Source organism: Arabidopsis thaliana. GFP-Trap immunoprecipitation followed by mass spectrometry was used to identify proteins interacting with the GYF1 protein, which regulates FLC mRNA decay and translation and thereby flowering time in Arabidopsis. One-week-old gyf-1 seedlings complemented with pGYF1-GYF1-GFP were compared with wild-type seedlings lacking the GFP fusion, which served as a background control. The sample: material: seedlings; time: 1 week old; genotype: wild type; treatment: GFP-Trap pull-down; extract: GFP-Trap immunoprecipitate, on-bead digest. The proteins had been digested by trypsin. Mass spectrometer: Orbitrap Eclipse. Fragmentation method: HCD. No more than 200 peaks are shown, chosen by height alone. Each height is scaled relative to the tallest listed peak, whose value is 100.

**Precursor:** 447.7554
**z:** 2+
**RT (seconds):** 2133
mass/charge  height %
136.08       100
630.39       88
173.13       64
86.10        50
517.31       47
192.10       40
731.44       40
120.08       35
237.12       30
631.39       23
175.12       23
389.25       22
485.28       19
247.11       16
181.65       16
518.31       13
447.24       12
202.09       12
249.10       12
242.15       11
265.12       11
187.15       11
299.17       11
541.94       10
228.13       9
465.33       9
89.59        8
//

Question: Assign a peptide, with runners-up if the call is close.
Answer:
  YTLQLTR, probability 99%

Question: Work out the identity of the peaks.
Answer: 86.10 immonium L/I | 136.08 immonium Y | 175.12 y1 | 237.12 a2 | 242.15 int. LQ | 247.11 b2-H2O | 265.12 b2 | 389.25 y3 | 517.31 y4 | 518.31 y4+i | 630.39 y5 | 631.39 y5+i | 731.44 y6